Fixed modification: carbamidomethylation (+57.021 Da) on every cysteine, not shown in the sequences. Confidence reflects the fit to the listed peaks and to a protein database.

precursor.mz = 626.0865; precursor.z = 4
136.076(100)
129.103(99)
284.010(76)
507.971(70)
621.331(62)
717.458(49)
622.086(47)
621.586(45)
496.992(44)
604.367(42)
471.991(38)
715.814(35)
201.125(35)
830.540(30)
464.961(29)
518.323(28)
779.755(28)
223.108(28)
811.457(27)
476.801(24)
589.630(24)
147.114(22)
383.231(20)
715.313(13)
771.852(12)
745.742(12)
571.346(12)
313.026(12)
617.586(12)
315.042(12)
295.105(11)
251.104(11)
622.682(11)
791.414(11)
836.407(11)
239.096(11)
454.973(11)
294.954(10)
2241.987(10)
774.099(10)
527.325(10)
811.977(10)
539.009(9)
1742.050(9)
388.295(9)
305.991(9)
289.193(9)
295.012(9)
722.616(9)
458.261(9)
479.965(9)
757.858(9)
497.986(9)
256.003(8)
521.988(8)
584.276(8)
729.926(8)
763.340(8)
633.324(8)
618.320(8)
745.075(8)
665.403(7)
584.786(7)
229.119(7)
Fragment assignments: 129.103 is y1-H2O, 136.076 is Y immonium, 147.114 is y1, 223.108 is a2, 251.104 is b2, 388.295 is y3, 458.261 is LTDK internal, 604.367 is y5, 621.331 is precursor-H2O^4, 621.586 is precursor-NH3^4, 665.403 is y11^2, 715.313 is b11^2, 715.814 is b11^2 M+1, 717.458 is y6, 729.926 is y12^2, 763.340 is b12-NH3^2, 771.852 is b12^2, 779.755 is y19^3, 811.457 is y13^2, 830.540 is y7
Proposed peptide: YSQKEDKYEEEIKILTDKLK via the M+1 peak - highly likely, 90%
Modifications: none
Elemental formula: C112H182N26O38
Calculated mass: 2499.3108 Da
Source protein: Tropomyosin alpha-3 chain (TPM3, P06753)
Neutral mass: 2500.317 Da (M+1 peak)
Stretches of unproven order: Q3-K7, T16-D17, K18-L19

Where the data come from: Source species: Homo sapiens. The peptides result from digestion with trypsin. Fragmentation by HCD.